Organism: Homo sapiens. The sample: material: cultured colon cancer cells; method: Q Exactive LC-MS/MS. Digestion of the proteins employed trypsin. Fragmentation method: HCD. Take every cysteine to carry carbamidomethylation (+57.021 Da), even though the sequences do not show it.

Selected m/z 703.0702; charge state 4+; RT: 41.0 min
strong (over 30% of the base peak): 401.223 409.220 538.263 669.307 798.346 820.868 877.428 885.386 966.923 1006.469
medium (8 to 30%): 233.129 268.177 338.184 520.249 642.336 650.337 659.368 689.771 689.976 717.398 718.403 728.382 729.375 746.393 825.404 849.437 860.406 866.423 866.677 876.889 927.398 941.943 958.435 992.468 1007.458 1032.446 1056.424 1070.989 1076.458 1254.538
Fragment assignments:
338.184	y2 +YR
409.220	y3 +A
538.263	y4 +E
669.307	y5 +M
798.346	y6 +E
927.398	y7 +E
1056.424	y8 +E
1254.538	y10 +PT
820.868	y13²⁺ +TRE
885.386	y14²⁺ +E
966.923	y15²⁺ +Y
1032.446	y16²⁺ +M
659.368	b5
746.393	b6 +S
877.428	b7 +M
941.943	b15²⁺
1006.469	b16²⁺ +E
1070.989	b17²⁺ +E
520.249	y4-H2O
876.889	y14-NH3²⁺
268.177	b2-NH3
642.336	b5-NH3
728.382	b6-H2O
729.375	b6-NH3
860.406	b7-NH3
718.403	a6
Plausible peptides:
- KRPYNSMYETREPTEEEMEAYR (99%)
Modified residues: none
Elemental formula: C119H181N33O42S2
Theoretical neutral mass: 2808.2483 Da
Error: +1.2 ppm
Intensity explained: 76%
From protein: Pre-mRNA-splicing factor SLU7 (SLU7, O95391)
Protein's organism: Homo sapiens
Measured neutral mass: 2808.252 Da
Residues whose order the peaks leave open: K1-N5, T10-E12, P13-T14, Y21-R22